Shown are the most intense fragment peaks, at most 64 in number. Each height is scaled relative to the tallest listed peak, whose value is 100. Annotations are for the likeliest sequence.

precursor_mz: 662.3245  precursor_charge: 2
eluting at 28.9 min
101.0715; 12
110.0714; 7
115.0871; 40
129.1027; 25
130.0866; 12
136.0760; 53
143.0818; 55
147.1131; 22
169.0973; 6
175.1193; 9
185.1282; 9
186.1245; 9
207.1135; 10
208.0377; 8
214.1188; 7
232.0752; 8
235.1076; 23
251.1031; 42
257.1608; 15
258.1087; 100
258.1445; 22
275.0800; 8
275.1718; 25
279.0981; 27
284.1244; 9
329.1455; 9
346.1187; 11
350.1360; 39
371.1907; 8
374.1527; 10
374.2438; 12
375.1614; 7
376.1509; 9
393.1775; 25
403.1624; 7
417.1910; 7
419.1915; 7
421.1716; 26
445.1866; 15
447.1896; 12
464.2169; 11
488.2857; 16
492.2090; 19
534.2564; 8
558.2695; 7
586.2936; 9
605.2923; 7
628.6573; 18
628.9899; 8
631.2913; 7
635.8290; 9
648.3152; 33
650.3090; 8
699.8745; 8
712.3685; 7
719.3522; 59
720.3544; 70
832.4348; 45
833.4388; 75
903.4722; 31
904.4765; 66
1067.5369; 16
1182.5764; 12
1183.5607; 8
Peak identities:
m/z 101.0715: immonium Q
m/z 115.0871: a2
m/z 129.1027: y1-H2O
m/z 130.0866: y1-NH3
m/z 136.0760: immonium Y
m/z 143.0818: b2
m/z 147.1131: y1
m/z 185.1282: int. AL
m/z 186.1245: int. NV-CO
m/z 207.1135: int. YA-CO
m/z 214.1188: int. NV
m/z 232.0752: int. AC(cam)
m/z 235.1076: int. YA
m/z 251.1031: int. DY-CO
m/z 257.1608: y2-H2O
m/z 258.1087: b3
m/z 258.1445: y2-NH3
m/z 275.0800: int. C(cam)N
m/z 275.1718: y2
m/z 279.0981: int. DY
m/z 346.1187: int. AC(cam)N
m/z 350.1360: int. ADY
m/z 374.1527: int. C(cam)NV
m/z 374.2438: y3
m/z 393.1775: a4
m/z 403.1624: b4-H2O
m/z 421.1716: b4
m/z 445.1866: int. AC(cam)NV
m/z 464.2169: a5
m/z 488.2857: y4
m/z 492.2090: b5
m/z 605.2923: b6
m/z 631.2913: y5-NH3
m/z 648.3152: y5
m/z 719.3522: y6
m/z 832.4348: y7
m/z 903.4722: y8
Candidates, best first:
1. AADYALAC(cam)NVQK 99%
Theoretical neutral mass: 1322.6289 Da
Precursor error: +4.2 ppm
Cleavages seen: 10 of 11
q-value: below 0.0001
Observed mass: 1322.634 Da
Order taken from the database: none

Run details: Sampled organism(s): Burkholderia sp. H5.7(2011). Conditions of this sample: strain: SRS-46; genome: SAMN08567954; material: cells; treatment: untreated (no uranium); dose: 0 µM uranium; time: 1 day; medium: 4 M medium with 0.04% yeast extract. The proteins underwent trypsin digestion. Instrument | Q Exactive.